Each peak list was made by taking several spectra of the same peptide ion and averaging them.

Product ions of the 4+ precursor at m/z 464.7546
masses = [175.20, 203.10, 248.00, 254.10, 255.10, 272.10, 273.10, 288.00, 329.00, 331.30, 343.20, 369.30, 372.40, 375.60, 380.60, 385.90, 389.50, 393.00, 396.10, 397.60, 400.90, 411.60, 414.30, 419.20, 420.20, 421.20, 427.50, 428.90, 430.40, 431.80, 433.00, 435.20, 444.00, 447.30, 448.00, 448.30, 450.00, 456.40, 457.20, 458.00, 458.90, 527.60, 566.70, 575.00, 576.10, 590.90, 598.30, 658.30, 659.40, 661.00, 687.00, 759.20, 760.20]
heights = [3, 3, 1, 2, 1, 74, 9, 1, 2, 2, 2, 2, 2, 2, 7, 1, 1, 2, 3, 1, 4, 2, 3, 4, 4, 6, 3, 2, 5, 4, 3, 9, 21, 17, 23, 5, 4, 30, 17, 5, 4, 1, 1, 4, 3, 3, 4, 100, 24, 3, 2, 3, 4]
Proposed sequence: AWRKDHPFGFVAVPTK
ID confidence: 0.90
Runners-up: none
Share of listed intensity explained: 49%
Bond coverage: 4 of 15
Source protein: SUMO-conjugating enzyme UBC9 (UBE2I, P63279)
Position in protein: 15-30
Fragment ions: 444.00 y(4); 658.30 y(12)++; 414.30 b(3); 272.10 b(4)++; 448.00 b(11)+++

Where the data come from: Source species: Homo sapiens. The experiment used CID for fragmentation. Fragments were measured at unit resolution, so match them within 0.5 m/z.